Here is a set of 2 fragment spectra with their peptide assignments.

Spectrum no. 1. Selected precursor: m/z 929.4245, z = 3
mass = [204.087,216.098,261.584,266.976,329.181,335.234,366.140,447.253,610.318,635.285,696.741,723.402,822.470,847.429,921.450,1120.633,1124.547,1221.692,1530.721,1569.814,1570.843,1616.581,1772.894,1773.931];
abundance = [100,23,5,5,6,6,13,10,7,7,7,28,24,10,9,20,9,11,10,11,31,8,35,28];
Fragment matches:
447.253	y4
610.318	y5 +Y
723.402	y6 +L
822.470	y7 +V
1120.633	y10 +GQI
1221.692	y11 +T
847.429	b8
204.087	oxonium HexNAc
366.140	oxonium HexHexNAc
1569.814	Y0
1772.894	Y1
Top candidate: AN(+1216.42)YTGQIVLYSVNK [fairly confident]
Modified residues: an N-glycan of composition HexNAc2Hex5 on N2 | Chemical formula: C117H188N20O57 | Intensity explained: 64% | Measured neutral mass: 2785.252 Da

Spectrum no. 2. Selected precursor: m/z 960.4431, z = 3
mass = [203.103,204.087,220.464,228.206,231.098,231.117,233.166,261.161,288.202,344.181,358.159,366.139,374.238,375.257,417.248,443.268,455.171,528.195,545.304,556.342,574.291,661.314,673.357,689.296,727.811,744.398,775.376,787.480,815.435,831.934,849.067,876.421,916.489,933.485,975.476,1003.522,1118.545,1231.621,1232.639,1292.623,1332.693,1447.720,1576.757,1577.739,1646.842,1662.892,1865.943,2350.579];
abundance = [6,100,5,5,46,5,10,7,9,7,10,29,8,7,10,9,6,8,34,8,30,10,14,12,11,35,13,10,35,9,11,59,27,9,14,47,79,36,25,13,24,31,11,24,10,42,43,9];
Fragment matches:
574.291	y5
661.314	y6 +S
775.376	y7 +N
876.421	y8 +T
975.476	y9 +V
261.161	b2 +LF
374.238	b3 +L
787.480	b7
443.268	b4-H2O
556.342	b5-H2O
233.166	a2
204.087	oxonium HexNAc
366.139	oxonium HexHexNAc
528.195	oxonium Hex2HexNAc
831.934	Y0^2
933.485	Y1^2
1662.892	Y0
1865.943	Y1
Top candidate: LFLSIN(+1216.42)VTNSPSSQR [fairly confident]
Modified residues: an N-glycan of composition HexNAc2Hex5 on N6 | Chemical formula: C118H195N23O59 | Intensity explained: 41% | Measured neutral mass: 2878.307 Da

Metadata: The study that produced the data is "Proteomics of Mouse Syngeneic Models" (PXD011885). The origin of the sample is Mus musculus. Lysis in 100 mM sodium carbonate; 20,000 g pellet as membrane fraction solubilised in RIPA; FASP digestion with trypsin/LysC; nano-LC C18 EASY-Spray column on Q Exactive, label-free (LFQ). Sample details: strain: 4T1; tumor type: breast cancer; extract: membrane-enriched fraction. The protease here was trypsin. Precursors were fragmented using HCD; instrument: Q Exactive.